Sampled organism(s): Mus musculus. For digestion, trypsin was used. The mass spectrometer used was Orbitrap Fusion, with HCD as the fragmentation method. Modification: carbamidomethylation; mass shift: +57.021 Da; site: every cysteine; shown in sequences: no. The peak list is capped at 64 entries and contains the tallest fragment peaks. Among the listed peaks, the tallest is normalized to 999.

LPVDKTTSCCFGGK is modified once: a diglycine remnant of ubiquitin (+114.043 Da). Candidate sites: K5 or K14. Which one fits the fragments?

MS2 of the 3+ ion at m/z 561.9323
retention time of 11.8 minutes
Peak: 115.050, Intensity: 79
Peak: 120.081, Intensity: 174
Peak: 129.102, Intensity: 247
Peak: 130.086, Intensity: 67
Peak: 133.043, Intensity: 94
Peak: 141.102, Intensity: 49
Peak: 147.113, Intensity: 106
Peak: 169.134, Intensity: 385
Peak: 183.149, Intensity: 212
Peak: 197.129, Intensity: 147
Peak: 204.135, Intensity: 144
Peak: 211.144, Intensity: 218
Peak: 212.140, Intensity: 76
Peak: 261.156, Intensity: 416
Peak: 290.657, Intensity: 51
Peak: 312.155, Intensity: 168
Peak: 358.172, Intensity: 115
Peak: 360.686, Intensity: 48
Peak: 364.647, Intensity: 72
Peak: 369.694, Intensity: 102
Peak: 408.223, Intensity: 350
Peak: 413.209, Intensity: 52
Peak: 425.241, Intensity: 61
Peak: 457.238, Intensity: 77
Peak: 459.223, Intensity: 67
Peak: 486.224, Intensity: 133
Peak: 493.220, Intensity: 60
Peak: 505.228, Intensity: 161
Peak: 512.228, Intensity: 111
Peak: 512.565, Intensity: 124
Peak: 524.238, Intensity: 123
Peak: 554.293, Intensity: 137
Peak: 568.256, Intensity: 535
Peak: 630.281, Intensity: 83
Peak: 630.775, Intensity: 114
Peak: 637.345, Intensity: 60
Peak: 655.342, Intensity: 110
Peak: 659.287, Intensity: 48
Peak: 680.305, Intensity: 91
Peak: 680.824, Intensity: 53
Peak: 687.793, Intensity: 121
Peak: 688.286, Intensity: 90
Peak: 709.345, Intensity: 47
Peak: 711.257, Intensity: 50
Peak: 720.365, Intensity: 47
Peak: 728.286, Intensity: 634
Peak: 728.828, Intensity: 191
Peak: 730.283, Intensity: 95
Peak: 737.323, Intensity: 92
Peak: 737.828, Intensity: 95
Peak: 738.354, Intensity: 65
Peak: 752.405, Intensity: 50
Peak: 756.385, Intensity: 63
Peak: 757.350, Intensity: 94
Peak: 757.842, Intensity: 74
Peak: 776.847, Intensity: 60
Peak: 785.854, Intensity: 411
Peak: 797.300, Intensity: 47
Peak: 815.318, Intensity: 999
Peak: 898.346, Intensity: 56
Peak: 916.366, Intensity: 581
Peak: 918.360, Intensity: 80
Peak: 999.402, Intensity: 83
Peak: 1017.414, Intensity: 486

The ion evidence from y(6) at 728.286, y(7) at 815.318 and y(8) at 916.366 matches a modified K5 and not a modification on K14. The modification sits at K5, so the peptide is LPVDK[+114.0429]TTSCCFGGK.

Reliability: near certain, 99%
Peak assignments: 815.318 (y(7)), 728.286 (y(6)), 916.366 (y(8)), 568.256 (y(5)), 1017.414 (y(9)), 261.156 (y(3)), 785.854 (y(13)++), 169.134 (int PV-CO), 408.223 (y(4)), 129.102 (y(1)-H2O), 211.144 (b(2)), 183.149 (a(2)), 120.081 (imm(F)), 312.155 (int PVD), 197.129 (int PV), 204.135 (y(2)), 554.293 (int PVDK[+114.0429]), 524.238 (y(13)+++), 687.793 (y(11)++), 358.172 (int DK[+114.0429]), 655.342 (int PVDK[+114.0429]T), 147.113 (y(1)), 737.828 (y(12)++ M+1), 133.043 (imm(C(cam))), 737.323 (y(12)++), 630.281 (y(10)++), 999.402 (y(9)-H2O), 115.050 (int GG), 457.238 (int VDK[+114.0429]), 364.647 (y(6)++), 130.086 (y(1)-NH3), 459.223 (int DK[+114.0429]T), 756.385 (int PVDK[+114.0429]TT), 425.241 (b(4)), 776.847 (y(13)-H2O++), 711.257 (y(6)-NH3), 797.300 (y(7)-H2O)